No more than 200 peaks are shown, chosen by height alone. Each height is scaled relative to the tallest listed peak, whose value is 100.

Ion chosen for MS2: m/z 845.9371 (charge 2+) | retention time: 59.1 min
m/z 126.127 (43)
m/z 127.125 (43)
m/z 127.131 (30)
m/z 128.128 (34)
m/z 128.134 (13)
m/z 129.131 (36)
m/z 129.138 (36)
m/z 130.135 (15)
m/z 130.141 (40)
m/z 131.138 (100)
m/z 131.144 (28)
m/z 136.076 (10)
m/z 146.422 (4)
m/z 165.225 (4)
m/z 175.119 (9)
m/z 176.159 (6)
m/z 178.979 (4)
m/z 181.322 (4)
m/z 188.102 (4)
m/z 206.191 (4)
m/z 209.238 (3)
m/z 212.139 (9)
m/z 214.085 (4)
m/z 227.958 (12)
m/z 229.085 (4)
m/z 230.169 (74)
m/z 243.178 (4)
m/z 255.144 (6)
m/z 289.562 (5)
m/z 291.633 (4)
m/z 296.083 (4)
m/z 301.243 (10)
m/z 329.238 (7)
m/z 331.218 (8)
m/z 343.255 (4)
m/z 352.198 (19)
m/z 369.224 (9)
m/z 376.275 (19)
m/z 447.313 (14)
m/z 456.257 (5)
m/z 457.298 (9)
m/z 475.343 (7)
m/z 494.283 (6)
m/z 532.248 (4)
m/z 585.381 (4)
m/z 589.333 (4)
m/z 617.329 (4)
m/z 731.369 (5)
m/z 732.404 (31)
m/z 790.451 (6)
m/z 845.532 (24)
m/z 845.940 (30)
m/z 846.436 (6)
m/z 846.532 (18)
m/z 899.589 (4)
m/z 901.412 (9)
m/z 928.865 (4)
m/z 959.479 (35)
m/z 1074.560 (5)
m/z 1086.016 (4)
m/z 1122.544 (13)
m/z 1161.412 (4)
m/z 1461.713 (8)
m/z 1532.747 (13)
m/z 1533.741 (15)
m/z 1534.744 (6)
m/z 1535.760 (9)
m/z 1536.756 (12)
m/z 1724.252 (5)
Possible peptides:
#1 (+229.16)-VQC(+57.02)NLDYISPPR (90%)
Modifications: a TMT 6/10/11-plex tag on the N-terminus and carbamidomethylation on C3; Chemical formula: C71[13C]4H120N19[15N]O22S; Error: -6.8 ppm; Matched intensity: 71%; Bonds covered: 9 of 11; Observed mass: 1689.860 Da; Residues the ladder does not order: L5-D6
Fragment annotation: 126.13: reporter ion; 127.13: reporter ion; 127.13: reporter ion; 128.13: reporter ion; 128.13: reporter ion; 129.13: reporter ion; 129.14: reporter ion; 130.14: reporter ion; 130.14: reporter ion; 131.14: reporter ion; 131.14: reporter ion; 136.08: Y immonium; 175.12: y1; 230.17: cleaved tag; 255.14: y2-NH3; 301.24: a1; 329.24: b1; 352.20: y3-NH3; 369.22: y3; 456.26: y4; 457.30: b2; 589.33: a3; 617.33: b3; 731.37: b4; 732.40: y6; 845.94: precursor++; 846.44: precursor++ 13C; 959.48: b6; 1074.56: y9; 1122.54: b7

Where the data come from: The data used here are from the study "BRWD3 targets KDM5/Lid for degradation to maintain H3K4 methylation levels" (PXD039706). Sample organism: Drosophila melanogaster. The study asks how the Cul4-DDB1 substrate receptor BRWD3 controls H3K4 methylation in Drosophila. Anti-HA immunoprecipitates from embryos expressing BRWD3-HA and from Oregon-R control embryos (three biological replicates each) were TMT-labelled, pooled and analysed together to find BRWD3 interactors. Recorded for this sample: material: embryos; time: 18-24 h after egg laying; extract: anti-HA immunoprecipitation; mixed conditions: BRWD3-HA IP and Oregon-R control IP, 3 replicates each. Proteolysis: trypsin. Fragment spectra were generated by HCD and measured on Orbitrap Fusion.